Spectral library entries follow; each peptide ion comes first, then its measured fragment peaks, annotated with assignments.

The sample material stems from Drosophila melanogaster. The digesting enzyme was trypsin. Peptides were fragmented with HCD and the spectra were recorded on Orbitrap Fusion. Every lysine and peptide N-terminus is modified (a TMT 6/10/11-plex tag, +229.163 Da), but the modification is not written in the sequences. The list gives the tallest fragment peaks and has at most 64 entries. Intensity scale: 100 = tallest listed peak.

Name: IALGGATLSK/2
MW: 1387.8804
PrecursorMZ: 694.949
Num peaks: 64
120.081 4
136.076 8
158.092 3
173.150 3
175.119 16
176.160 6
186.153 4
188.160 6
230.170 100 whole tag
248.181 24
273.212 5
301.207 4
313.243 4
315.259 25 a1
343.254 37 b1
376.275 36 y1
386.296 5 a2
401.287 6
414.291 43 b2
447.312 10
463.307 22 y2
477.323 4
491.302 4
499.380 5 a3
527.375 19 b3
528.799 3
529.318 13
548.360 5
562.339 5
576.356 3
576.392 11 y3
584.396 9 b4
598.339 3
616.350 10
641.418 8 b5
647.393 6
670.397 4
677.439 12 y4
684.461 4 a6
685.943 4 precursor-H2O 2+
712.455 10 b6
747.390 6
748.477 7 y5
758.424 3
776.435 3
805.498 11 y6
813.503 13 b7
862.520 32 y7
875.449 3
889.518 3
908.576 3 b8-H2O
926.588 6 b8
975.604 19 y8
986.499 7
987.502 17
1013.619 4 b9
1015.508 3
1031.629 4
1046.641 29 y9
1100.586 3
1159.723 6
1230.761 16
1231.761 31
1233.769 18
Assignment confidence: 99%

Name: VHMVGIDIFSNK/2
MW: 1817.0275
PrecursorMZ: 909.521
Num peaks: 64
120.081 2 imm. F
173.150 4
175.119 4
175.156 3
176.160 4
186.153 4
188.160 5
193.108 7
229.167 3
230.170 100 whole tag
241.112 2 int HM-CO
248.181 5
269.107 11 int HM
286.140 2 int GID
287.087 2
301.243 29 a1
313.243 3
329.238 45 b1
330.270 2
350.164 6
368.175 4 int HMV
376.275 23 y1
385.208 2 int VGID
425.196 3 int HMVG
438.302 12 a2
465.294 2
466.297 50 b2
473.292 3 y2-NH3
490.318 13 y2
491.273 2 b7 2+
510.285 2
516.249 2
538.280 3
559.341 2 y3-H2O
569.343 11 a3
577.350 23 y3
597.338 44 b3
653.308 6
668.411 5 a4
696.406 20 b4
724.419 22 y4
745.406 3 y11 2+
753.428 16 b5
766.391 2
837.503 24 y5
866.512 7 b6
900.514 2 precursor-H2O 2+
901.014 2 precursor-NH3 2+
913.459 2
952.530 18 y6
981.539 27 b7
1065.616 5 y7
1094.622 6 b8
1105.609 2 y8-NH3
1122.635 26 y8
1213.697 2 a9
1221.704 17 y9
1241.691 4 b9
1352.744 10 y10
1443.756 2
1489.803 8 y11
1659.906 3
1660.910 7
1662.916 6
Assignment confidence: 99%

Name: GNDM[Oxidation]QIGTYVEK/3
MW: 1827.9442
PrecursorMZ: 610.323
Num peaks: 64
136.076 37 imm. Y
175.119 3
197.129 4
230.170 36 whole tag
235.144 8
237.123 8 int TY-CO
248.181 4
254.150 3
258.634 3
265.118 3 int TY
276.134 8
286.156 6
299.661 7
300.153 6
304.129 8
308.666 32
323.639 3
331.660 4
332.152 23
340.665 17
346.176 6
355.070 3
355.177 6
364.182 30
376.276 55 y1
396.182 11
398.214 12
401.235 10 b2
406.727 3
418.261 3
421.208 3 int GTYV
430.212 5
452.724 3
487.308 9 y2-H2O
505.319 100 y2
516.262 85 b3
530.314 3
578.379 19
599.299 15 b4-CH4SO
604.387 66 y3
616.326 7
629.419 4
659.357 11
663.298 41 b4
680.325 5
699.363 14
727.358 29 b5-CH4SO
758.426 15
763.361 15 a5
767.451 26 y4
791.356 63 b5
812.447 5
840.442 6 b6-CH4SO
857.494 5
868.499 10 y5
876.446 4 a6
897.464 6 b7-CH4SO
904.441 8 b6
907.510 17 y6-H2O
925.520 37 y6
961.462 5 b7
980.501 6
1044.499 10 b8-H2O
1062.506 4 b8
Assignment confidence: 99%

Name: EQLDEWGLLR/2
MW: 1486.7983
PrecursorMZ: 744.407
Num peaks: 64
120.081 4
156.113 9
158.093 12 y1-NH3
159.092 22 imm. W
173.150 4
175.119 76 y1
176.160 5
186.153 4
188.160 8
199.181 5
230.170 65 whole tag
244.108 6 int WG
245.077 5 int DE
248.181 8
271.176 23 y2-NH3
288.203 10 y2
331.218 29 a1
357.192 6 int WGL
359.213 47 b1
373.151 4 int EWG
376.239 4
376.276 13
384.261 5 y3-NH3
401.287 4 y3
441.282 7 y4-NH3
458.309 13 y4
459.277 10 a2
487.271 41 b2
488.178 5 int DEWG
544.267 5
572.361 9 a3
600.356 19 b3
617.382 4
619.308 4
627.362 7 y5-NH3
643.402 4
644.388 59 y5
715.383 100 b4
735.402 9 precursor-H2O 2+
735.897 10 precursor-NH3 2+
755.420 7 y6-H2O
773.431 100 y6
774.492 6
816.431 15 a5
844.426 73 b5
871.431 4 y7-NH3
888.458 21 y7
958.469 21
1001.542 18 y8
1002.508 7 a6
1030.505 17 b6
1087.526 82 b7
1111.591 6 y9-H2O
1112.576 9 y9-NH3
1129.601 27 y9
1172.615 11 a8
1200.610 25 b8
1258.643 14
1312.656 9
1313.651 9
1315.664 7
1329.680 43
1330.680 84
1332.687 51
Assignment confidence: 99%

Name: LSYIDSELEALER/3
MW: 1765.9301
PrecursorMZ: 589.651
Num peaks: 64
136.076 9 imm. Y
157.134 3 int AL-CO
158.092 5 y1-NH3
175.071 3 int DS-CO
175.119 33 y1
185.056 5 int DS-H2O
185.128 3 int AL
189.087 4 int SE-CO
197.128 4
199.071 7 int SE-H2O
201.087 5 int EA
203.066 3 int DS
215.139 10 int EL-CO
217.082 8 int SE
229.118 5 int ID
230.170 16 whole tag
243.134 14 int EL
269.124 8
286.103 3
287.135 9 y2-NH3
304.161 13 y2
314.098 6 int DSE-H2O
314.171 10 int LEA
315.259 8 a1
329.238 6
332.109 3 int DSE
343.254 19 b1
382.208 3
400.219 6 y3-NH3
402.291 4 a2
412.275 7 b2-H2O
417.245 16 y3
430.286 47 b2
442.322 10
471.256 4 y4-NH3
488.282 58 y4
547.344 3
563.339 2
565.354 26 a3
575.339 14 b3-H2O
593.349 100 b3
599.315 11 y5-H2O
617.325 67 y5
678.439 7 a4
706.433 29 b4
730.409 47 y6
821.461 49 b5
841.442 4 y7-H2O
859.452 9 y7
880.499 2 a6
890.482 19 b6-H2O
908.492 16 b6
946.484 13 y8
991.530 4
992.533 4
1009.540 7 a7
1010.543 9 a7 13C
1019.525 7 b7-H2O
1020.528 8 b7-H2O 13C
1037.535 23 b7
1038.538 25 b7 13C
1043.500 3 y9-H2O
1061.511 11 y9
1062.513 13 y9 13C
Assignment confidence: 99%